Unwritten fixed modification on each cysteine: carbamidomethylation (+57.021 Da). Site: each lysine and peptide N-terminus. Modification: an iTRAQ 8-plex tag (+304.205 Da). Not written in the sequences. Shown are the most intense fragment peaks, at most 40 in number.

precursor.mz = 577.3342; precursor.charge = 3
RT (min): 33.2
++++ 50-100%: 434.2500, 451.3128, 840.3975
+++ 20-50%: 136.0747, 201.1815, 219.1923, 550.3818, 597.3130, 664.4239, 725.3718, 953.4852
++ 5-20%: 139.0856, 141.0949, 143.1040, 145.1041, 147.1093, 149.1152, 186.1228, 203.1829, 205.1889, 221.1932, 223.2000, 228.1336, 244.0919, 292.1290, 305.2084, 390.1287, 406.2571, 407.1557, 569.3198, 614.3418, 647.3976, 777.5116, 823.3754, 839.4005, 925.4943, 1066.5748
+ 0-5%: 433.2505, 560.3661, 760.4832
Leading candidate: EYQDLLNVK (prob. 99%)
Mods: only the fixed ones; Elemental formula: C64[13C]14H128N18[15N]2O23; Calculated mass: 1728.9872 Da; Explained intensity: 70%; Backbone bonds with an ion: 8 of 8; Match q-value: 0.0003; Precursor neutral mass: 1728.981 Da; Order not fixed by the main ion series: none
Interpreted peaks: 136.0747 is imm(Y); 228.1336 is internal LN; 244.0919 is internal QD; 292.1290 is internal YQ; 305.2084 is whole tag; 406.2571 is a1; 407.1557 is internal YQD; 434.2500 is b1; 451.3128 is y1; 550.3818 is y2; 569.3198 is a2; 597.3130 is b2; 647.3976 is y3-NH3; 664.4239 is y3; 725.3718 is b3; 760.4832 is y4-NH3; 777.5116 is y4; 823.3754 is b4-NH3; 840.3975 is b4; 953.4852 is b5; 1066.5748 is b6

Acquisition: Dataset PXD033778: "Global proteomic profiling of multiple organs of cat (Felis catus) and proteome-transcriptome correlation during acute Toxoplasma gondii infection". Taxon: Felis catus. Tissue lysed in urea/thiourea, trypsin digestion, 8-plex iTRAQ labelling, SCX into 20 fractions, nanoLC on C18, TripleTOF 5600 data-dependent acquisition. Sample conditions: time: 7 days post-infection. Digestion: trypsin. Instrument = TripleTOF 5600.